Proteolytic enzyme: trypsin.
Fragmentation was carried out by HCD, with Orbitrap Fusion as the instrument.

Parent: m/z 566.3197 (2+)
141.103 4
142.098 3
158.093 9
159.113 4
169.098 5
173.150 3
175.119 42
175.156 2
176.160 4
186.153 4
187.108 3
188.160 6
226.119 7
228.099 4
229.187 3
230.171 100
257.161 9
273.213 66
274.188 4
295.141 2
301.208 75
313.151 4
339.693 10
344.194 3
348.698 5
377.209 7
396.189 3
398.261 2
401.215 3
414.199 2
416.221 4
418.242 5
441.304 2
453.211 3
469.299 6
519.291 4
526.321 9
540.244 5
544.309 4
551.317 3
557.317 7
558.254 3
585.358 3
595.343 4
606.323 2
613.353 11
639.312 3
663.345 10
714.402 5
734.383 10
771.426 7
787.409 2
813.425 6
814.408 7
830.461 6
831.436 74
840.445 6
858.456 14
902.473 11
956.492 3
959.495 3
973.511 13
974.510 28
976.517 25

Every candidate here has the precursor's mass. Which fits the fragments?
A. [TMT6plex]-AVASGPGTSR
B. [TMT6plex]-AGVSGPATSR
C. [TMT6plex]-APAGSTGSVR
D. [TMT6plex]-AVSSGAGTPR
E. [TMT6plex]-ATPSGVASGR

C
Matched b and y ions: 4 for A, 4 for B, 17 for C, 4 for D and 4 for E.

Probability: 99%
Matched peaks:
230.171	cleaved tag
301.208	b1
831.436	y9
273.213	a1
175.119	y1
858.456	b8
613.353	b5
734.383	y8
663.345	y7
526.321	b4
257.161	y2-NH3
158.093	y1-NH3
226.119	internal PAG
557.317	parent-H2O^2
771.426	b7
814.408	y9-NH3
469.299	b3
840.445	b8-H2O
813.425	y9-H2O
830.461	a8
714.402	b6
169.098	internal PA
418.242	y4
274.188	y2
313.151	internal PAGS
141.103	internal PA-CO
416.221	y9^2
519.291	y5
159.113	internal SV-CO
595.343	b5-H2O
401.215	y4-NH3
344.194	y3-NH3
187.108	internal SV
585.358	a5
398.261	b2
606.323	y6
441.304	a3
414.199	internal PAGST